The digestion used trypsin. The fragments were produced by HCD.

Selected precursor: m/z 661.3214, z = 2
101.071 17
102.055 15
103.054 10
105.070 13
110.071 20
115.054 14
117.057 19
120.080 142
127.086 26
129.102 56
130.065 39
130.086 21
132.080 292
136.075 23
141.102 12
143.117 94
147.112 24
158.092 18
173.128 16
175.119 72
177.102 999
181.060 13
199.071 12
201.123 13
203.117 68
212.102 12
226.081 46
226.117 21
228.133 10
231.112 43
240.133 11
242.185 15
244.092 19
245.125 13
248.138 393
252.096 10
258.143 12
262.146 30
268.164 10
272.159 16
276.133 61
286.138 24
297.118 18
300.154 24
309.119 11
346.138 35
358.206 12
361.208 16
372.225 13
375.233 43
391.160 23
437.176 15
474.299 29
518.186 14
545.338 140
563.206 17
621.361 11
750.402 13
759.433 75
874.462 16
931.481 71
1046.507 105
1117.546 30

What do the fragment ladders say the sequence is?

Charge 2+ and m/z 661.3214 put the neutral mass of the precursor at 1320.628 Da.

y ladder, read from the C-terminal end, beginning with water plus a proton (19.018):
y1 175.119: +156.101 = R
y3 375.233: +200.114 = a gap, perhaps L/I + S, or T + V
y4 474.299: +99.066 = V
y5 545.338: +71.039 = A
y7 759.433: +214.095 = a gap, perhaps D + V
y8 874.462: +115.029 = D
y9 931.481: +57.019 = G
y10 1046.507: +115.026 = D
y11 1117.546: +71.039 = A
Subtract the last y ion from the whole peptide (MH+): 204.09 = F with the terminal +57.02

The b ladder begins at 1.007 (a proton) and is read from the N-terminus:
b2 276.133: +275.126 = a gap, perhaps F + Q, or K + M(+15.99)
b3 391.160: +115.027 = D
b5 563.206: +172.046 = a gap, perhaps D + G

Result: [+57.0215]-FADGD{214.095}AV{200.114}R, incomplete where a mass is shown.

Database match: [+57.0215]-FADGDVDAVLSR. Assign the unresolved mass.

Gap 214.095 -> VD (214.095)
Gap 200.114 -> LS (200.116)
Whole peptide: calculated 1320.631 Da, measured 1320.628.

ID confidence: strong
Peak annotations: immonium F = 120.080 | y1-NH3 = 158.092 | int LS-CO = 173.128 | y1 = 175.119 | a1 = 177.102 | int LS = 201.123 | int ADG = 244.092 | y2-NH3 = 245.125 | a2 = 248.138 | b2 = 276.133 | int VDA = 286.138 | y3-NH3 = 358.206 | y3 = 375.233 | b3 = 391.160 | y4 = 474.299 | y5 = 545.338 | b5 = 563.206 | y7 = 759.433 | y8 = 874.462 | y9 = 931.481 | y10 = 1046.507 | y11 = 1117.546